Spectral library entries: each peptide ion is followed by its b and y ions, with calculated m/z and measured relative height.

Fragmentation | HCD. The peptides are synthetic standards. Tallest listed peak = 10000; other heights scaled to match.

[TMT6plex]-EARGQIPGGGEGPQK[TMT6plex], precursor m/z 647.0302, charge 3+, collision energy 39
- 293.679:1613 b3(2+)
- 301.197:1075 y3(2+)
- 322.190:1290 b4(2+)
- 359.213:5161 b1
- 376.276:10000 y1
- 386.219:4302 b5(2+)
- 430.250:3118 b2
- 442.761:645 b6(2+)
- 504.334:3440 y2
- 519.798:645 b8(2+)
- 528.288:753 y9(2+)
- 548.309:968 b9(2+)
- 576.820:1075 b10(2+)
- 586.351:1720 b3
- 601.387:4087 y3
- 641.341:1398 b11(2+)
- 643.372:5806 b4
- 658.409:5483 y4
- 669.852:968 b12(2+)
- 755.420:5161 y13(2+)
- 771.431:3655 b5
- 787.451:323 y5
- 844.473:860 y6
- 884.515:1290 b6
- 958.516:1613 y8
- 1055.568:2795 y9
- 1281.675:968 b11
- 1338.696:753 b12

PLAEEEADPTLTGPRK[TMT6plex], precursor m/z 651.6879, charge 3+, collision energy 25
- 211.144:3000 b2
- 282.181:1801 b3
- 376.276:500 y1
- 411.224:1500 b4
- 450.795:100 y6(2+)
- 540.266:1000 b5
- 549.845:6099 y8(2+)
- 607.359:1700 y9(2+)
- 642.877:3301 y10(2+)
- 669.309:700 b6
- 707.399:3701 y11(2+)
- 771.920:4399 y12(2+)
- 836.441:3601 y13(2+)
- 871.960:10000 y14(2+)
- 928.502:1400 y15(2+)

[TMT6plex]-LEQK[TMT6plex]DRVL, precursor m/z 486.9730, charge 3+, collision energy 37
- 132.102:961 y1
- 231.170:1154 y2
- 343.254:4424 b1
- 387.271:5386 y3
- 472.297:3269 b2
- 479.310:3269 b4(2+)
- 494.311:1538 y6(2+)
- 502.298:1346 y4
- 536.824:10000 b5(2+)
- 558.832:3076 y7(2+)
- 600.355:1154 b3
- 614.874:385 b6(2+)
- 1072.640:961 b5
- 1116.657:385 y7

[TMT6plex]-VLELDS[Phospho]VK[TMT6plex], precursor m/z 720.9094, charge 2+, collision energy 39
- 329.239:7798 b1
- 376.276:10000 y1
- 442.323:3601 b2
- 475.344:3999 y2
- 571.365:6001 b3
- 684.449:2000 b4
- 799.476:3999 b5

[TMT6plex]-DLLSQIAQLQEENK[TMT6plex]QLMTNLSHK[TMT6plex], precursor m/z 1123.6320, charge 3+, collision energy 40
- 345.197:10000 b1
- 376.276:5801 y1
- 458.281:6299 b2
- 513.335:3201 y2
- 571.365:4299 b3
- 600.367:2500 y3
- 658.397:2800 b4
- 713.451:1000 y4
- 786.456:4700 b5
- 827.494:800 y5
- 829.495:200 y10(2+)
- 886.516:500 y11(2+)
- 899.540:2600 b6
- 928.541:900 y6
- 951.038:200 y12(2+)
- 970.577:1700 b7
- 1015.559:200 y13(2+)
- 1035.086:300 b14(2+)
- 1059.582:1000 y7
- 1098.636:1200 b8
- 1099.115:200 b15(2+)
- 1155.657:300 b16(2+)
- 1172.666:600 y8
- 1211.720:400 b9
- 1235.678:200 y17(2+)
- 1300.724:300 y9
- 1339.778:200 b10

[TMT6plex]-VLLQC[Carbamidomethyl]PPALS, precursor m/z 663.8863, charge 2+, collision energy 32
- 219.134:1100 y2
- 329.239:800 b1
- 387.224:600 y4
- 442.323:1500 b2
- 484.277:5400 y5
- 555.407:2200 b3
- 644.307:100 y6
- 683.465:5098 b4
- 843.496:10000 b5
- 1108.639:900 b8

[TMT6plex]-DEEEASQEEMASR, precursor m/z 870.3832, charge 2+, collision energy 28
- 175.119:5898 y1
- 262.151:1500 y2
- 333.188:1801 y3
- 345.197:10000 b1
- 464.229:8301 y4
- 474.240:7202 b2
- 593.271:7402 y5
- 603.282:6499 b3
- 722.314:1801 y6
- 732.325:7900 b4
- 803.362:6499 b5
- 850.372:1600 y7
- 890.394:3301 b6
- 937.404:4099 y8
- 1008.441:7202 y9
- 1018.453:2100 b7
- 1137.484:4800 y10
- 1147.495:4700 b8
- 1266.527:4700 y11
- 1276.538:6401 b9
- 1395.569:4399 y12
- 1407.578:2300 b10
- 1478.615:1100 b11
- 1565.647:1100 b12

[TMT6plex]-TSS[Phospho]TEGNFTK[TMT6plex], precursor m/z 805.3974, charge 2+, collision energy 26
- 331.218:8799 b1
- 376.276:10000 y1
- 418.250:5200 b2
- 477.323:5000 y2
- 624.392:3799 y3
- 795.456:8799 y5
- 815.339:1801 b5
- 924.499:2000 y6
- 1025.547:6099 y7